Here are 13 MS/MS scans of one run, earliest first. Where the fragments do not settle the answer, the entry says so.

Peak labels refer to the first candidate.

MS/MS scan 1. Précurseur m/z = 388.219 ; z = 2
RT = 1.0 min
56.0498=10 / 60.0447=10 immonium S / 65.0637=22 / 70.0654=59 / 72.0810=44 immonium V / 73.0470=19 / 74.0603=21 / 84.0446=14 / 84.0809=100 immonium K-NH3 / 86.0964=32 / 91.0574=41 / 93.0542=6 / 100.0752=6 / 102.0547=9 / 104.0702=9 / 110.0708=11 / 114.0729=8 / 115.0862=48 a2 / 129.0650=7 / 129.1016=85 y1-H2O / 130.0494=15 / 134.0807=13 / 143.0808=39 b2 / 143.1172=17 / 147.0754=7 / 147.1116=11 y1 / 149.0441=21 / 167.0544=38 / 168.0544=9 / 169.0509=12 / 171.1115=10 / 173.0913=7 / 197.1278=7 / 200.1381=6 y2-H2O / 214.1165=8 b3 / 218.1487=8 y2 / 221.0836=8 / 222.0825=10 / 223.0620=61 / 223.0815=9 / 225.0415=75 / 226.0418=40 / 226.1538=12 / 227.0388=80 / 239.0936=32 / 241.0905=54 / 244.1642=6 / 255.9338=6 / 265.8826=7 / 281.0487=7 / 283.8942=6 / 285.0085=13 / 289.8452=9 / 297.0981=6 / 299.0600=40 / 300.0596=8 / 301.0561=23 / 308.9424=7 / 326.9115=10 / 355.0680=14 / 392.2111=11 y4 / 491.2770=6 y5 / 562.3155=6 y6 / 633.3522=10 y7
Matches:
  AAAAVSSAK (good, 90%)
Backbone bonds with an ion: 6 of 8 | Measured neutral mass: 774.423 Da

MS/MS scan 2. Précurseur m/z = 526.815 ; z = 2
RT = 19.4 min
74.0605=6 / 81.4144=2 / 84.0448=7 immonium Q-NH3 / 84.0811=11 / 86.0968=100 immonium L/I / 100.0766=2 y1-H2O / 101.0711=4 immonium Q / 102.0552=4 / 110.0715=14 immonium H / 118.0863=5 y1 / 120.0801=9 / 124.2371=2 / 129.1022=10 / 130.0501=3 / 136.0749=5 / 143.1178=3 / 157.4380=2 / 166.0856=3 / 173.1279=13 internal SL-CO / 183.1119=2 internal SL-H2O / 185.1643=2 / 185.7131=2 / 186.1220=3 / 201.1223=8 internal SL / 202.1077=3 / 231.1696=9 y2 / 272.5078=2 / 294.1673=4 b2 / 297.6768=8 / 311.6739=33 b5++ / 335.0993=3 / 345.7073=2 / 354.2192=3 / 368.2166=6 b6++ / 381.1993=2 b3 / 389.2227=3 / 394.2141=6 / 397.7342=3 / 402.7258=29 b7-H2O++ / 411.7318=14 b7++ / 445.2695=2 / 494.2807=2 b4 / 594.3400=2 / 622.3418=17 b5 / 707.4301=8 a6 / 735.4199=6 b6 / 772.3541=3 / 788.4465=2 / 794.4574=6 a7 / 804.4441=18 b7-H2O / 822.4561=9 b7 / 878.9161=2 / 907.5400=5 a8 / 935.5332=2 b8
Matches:
  HRSLQLSLV (good, 95%)
Backbone bonds with an ion: 7 of 8 | Measured neutral mass: 1051.615 Da

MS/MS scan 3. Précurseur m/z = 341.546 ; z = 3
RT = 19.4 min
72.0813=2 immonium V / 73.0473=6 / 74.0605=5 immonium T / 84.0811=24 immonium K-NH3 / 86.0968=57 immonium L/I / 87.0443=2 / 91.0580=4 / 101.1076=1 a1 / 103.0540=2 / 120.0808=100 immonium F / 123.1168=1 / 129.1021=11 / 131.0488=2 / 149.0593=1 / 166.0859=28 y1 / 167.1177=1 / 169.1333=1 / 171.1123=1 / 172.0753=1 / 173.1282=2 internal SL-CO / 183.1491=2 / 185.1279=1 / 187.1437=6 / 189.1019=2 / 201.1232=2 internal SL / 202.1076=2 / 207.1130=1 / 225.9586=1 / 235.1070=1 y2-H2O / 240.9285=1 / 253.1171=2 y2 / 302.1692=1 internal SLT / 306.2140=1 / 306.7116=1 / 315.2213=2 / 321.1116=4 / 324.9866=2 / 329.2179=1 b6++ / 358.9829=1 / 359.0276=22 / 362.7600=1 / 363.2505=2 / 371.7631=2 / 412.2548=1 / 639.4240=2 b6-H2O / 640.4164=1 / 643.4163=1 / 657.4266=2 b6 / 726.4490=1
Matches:
  KVKSLTISF (good, 85%)
Backbone bonds with an ion: 3 of 8 | Measured neutral mass: 1021.616 Da

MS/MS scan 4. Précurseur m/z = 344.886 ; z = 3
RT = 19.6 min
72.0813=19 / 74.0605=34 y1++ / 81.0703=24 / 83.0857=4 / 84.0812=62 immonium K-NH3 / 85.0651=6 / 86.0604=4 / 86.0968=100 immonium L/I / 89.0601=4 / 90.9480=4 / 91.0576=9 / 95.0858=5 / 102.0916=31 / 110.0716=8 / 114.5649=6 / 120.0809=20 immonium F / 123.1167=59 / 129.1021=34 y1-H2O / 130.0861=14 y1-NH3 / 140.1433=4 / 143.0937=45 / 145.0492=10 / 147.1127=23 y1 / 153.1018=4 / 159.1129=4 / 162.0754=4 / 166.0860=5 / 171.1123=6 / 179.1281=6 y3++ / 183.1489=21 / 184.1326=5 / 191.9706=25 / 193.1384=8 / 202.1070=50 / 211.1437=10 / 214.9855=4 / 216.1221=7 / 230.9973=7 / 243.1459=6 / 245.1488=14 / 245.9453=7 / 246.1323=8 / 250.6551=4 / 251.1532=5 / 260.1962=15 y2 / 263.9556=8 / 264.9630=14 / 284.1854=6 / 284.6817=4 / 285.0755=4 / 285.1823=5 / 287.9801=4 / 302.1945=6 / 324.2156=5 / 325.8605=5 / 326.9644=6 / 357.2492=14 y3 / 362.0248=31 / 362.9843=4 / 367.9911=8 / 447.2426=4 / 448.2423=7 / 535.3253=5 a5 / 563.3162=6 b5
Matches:
  KIFSSLPLK (good, 85%)
Backbone bonds with an ion: 4 of 8 | Measured neutral mass: 1031.636 Da

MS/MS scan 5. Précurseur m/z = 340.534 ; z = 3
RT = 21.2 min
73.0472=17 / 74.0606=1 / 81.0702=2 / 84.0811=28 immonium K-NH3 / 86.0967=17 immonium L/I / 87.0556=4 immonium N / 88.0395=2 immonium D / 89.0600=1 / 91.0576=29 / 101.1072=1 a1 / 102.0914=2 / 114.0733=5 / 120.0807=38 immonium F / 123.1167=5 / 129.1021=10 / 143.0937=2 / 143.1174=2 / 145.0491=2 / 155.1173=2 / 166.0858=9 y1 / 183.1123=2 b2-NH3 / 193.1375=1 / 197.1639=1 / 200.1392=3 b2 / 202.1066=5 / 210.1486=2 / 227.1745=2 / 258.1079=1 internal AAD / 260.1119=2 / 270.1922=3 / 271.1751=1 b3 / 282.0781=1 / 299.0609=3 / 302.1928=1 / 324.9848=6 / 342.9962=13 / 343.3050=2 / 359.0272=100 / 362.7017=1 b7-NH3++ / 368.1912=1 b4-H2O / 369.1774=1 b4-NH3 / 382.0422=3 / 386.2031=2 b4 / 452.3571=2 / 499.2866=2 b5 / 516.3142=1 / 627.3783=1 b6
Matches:
  KAADLKNLF (firm, 99%)
Backbone bonds with an ion: 6 of 8 | Measured neutral mass: 1018.580 Da

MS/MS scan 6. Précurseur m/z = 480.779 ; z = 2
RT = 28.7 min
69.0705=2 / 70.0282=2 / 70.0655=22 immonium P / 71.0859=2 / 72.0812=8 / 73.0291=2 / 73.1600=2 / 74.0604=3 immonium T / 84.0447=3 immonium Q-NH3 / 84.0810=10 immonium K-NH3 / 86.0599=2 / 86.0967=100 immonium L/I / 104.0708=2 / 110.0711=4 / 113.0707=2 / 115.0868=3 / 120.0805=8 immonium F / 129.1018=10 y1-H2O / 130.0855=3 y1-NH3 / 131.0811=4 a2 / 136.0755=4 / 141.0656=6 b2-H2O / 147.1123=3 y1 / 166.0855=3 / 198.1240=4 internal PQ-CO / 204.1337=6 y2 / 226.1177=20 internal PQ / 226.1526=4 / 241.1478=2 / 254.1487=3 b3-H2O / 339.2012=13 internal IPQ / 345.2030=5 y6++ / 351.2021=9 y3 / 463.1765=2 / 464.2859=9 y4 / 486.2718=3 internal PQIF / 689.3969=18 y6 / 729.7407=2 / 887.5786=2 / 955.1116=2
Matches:
  GTIPQIFGK (firm, 99%)
Backbone bonds with an ion: 5 of 8 | Measured neutral mass: 959.543 Da

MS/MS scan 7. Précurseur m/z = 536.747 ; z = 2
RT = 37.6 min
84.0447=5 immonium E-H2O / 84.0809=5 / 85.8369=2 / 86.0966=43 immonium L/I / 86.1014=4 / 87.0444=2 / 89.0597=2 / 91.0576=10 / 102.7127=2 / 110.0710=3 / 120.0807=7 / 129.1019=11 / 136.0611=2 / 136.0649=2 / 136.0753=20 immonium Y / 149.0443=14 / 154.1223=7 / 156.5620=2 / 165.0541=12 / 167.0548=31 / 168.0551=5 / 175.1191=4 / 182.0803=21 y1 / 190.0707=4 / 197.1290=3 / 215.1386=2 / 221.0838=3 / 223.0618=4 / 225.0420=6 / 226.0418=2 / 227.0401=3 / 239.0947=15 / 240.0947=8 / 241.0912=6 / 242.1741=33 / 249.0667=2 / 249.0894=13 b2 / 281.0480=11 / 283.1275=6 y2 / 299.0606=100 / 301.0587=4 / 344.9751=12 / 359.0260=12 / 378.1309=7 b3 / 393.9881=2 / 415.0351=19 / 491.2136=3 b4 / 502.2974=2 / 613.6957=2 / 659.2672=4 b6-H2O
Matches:
  M[Oxidation]TEIADLTY (good, 85%)
Backbone bonds with an ion: 5 of 8 | Measured neutral mass: 1071.479 Da

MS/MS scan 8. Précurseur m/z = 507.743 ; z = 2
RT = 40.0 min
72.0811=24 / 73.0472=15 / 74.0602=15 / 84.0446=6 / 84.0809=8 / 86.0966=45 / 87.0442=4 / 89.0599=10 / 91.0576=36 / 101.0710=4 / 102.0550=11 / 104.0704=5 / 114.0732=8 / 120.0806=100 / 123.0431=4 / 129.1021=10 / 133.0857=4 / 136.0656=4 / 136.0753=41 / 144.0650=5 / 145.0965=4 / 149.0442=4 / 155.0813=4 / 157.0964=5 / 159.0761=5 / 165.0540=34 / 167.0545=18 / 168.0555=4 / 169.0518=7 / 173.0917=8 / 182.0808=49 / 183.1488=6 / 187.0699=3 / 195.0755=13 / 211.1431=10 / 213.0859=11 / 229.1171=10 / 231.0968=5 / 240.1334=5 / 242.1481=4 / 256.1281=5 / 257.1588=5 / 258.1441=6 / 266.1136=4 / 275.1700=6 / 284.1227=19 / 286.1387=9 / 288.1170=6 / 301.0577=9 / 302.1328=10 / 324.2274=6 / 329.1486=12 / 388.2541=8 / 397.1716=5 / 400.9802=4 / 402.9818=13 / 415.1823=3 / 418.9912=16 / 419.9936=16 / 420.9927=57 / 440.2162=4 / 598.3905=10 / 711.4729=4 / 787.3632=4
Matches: unidentified
Measured neutral mass: 1013.471 Da

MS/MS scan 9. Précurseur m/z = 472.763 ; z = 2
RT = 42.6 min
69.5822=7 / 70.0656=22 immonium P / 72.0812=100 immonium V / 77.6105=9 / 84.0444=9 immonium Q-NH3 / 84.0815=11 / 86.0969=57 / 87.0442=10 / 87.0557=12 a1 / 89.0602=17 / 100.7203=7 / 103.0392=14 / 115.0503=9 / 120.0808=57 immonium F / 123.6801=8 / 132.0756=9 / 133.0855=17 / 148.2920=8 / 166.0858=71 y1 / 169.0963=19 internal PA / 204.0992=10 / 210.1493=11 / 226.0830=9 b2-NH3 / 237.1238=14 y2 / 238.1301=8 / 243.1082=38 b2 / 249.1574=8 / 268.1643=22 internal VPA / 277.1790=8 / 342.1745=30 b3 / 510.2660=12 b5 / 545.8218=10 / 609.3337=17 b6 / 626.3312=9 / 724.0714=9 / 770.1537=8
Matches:
  NQVPAVVAF (firm, 99%)
Backbone bonds with an ion: 6 of 8 | Measured neutral mass: 943.511 Da

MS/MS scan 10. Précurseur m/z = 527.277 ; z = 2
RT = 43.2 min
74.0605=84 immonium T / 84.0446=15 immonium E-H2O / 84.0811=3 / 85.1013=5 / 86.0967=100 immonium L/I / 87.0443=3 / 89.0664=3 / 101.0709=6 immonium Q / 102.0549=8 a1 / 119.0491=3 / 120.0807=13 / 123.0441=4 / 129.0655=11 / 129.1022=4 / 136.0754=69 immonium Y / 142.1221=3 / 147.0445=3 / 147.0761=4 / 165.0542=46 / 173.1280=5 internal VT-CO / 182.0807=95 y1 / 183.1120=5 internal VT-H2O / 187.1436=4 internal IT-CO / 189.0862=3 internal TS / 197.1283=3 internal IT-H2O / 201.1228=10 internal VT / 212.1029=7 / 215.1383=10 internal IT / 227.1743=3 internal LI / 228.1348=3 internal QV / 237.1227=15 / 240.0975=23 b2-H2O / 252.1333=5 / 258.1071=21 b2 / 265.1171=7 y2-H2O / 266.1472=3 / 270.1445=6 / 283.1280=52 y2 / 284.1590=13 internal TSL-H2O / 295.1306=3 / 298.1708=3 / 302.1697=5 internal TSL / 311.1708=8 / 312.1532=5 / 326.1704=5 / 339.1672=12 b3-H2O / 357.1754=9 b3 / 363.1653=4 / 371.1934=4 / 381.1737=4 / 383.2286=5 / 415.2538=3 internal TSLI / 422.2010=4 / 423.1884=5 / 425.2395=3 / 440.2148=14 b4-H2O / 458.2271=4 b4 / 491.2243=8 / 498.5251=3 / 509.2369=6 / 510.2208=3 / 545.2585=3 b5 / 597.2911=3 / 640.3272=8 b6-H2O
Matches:
  EQVTSLITY (firm, 99%)
Backbone bonds with an ion: 6 of 8 | Measured neutral mass: 1052.539 Da

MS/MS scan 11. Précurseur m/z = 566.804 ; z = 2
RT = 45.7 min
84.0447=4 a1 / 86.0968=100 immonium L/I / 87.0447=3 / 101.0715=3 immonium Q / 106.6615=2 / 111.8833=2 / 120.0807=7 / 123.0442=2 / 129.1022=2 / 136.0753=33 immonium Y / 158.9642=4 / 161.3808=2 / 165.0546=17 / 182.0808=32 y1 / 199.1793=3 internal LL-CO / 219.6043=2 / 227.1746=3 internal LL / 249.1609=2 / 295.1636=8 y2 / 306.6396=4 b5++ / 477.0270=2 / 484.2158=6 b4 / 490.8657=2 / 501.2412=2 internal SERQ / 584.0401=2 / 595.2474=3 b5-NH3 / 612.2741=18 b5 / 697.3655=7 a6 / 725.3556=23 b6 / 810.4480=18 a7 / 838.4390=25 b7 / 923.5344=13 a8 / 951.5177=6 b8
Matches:
  [Gln->pyro-Glu]-QSERQLLLY (firm, 99%)
Backbone bonds with an ion: 5 of 8 | Measured neutral mass: 1131.593 Da

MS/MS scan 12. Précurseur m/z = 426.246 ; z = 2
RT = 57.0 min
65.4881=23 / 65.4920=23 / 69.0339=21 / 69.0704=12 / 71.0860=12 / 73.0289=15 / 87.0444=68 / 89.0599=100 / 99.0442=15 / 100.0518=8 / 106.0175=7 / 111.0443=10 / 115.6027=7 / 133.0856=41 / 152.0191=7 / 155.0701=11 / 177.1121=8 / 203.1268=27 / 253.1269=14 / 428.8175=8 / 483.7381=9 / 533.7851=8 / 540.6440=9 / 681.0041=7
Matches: no reliable match
Measured neutral mass: 850.477 Da

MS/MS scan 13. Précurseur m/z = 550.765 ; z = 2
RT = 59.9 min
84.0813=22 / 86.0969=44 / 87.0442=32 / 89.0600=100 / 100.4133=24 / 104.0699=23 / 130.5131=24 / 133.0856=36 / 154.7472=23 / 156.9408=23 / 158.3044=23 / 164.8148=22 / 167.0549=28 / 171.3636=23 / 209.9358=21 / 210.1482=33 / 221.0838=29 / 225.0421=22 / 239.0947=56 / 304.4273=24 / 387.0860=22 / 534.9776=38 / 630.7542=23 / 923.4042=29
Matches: not identified
Measured neutral mass: 1099.515 Da

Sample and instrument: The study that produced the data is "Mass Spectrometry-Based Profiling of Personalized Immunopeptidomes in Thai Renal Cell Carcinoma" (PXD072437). organism=Homo sapiens. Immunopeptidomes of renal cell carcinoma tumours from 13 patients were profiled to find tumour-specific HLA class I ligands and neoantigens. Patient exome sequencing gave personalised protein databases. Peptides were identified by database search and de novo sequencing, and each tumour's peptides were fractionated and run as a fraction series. Recorded for this sample: material: kidney tumour tissue; clinical group: renal cell carcinoma; extract: HLA class I immunopeptides (W6/32 immunoprecipitation); fraction: 4. Protease digestion: not performed. Instrument: Q Exactive HF.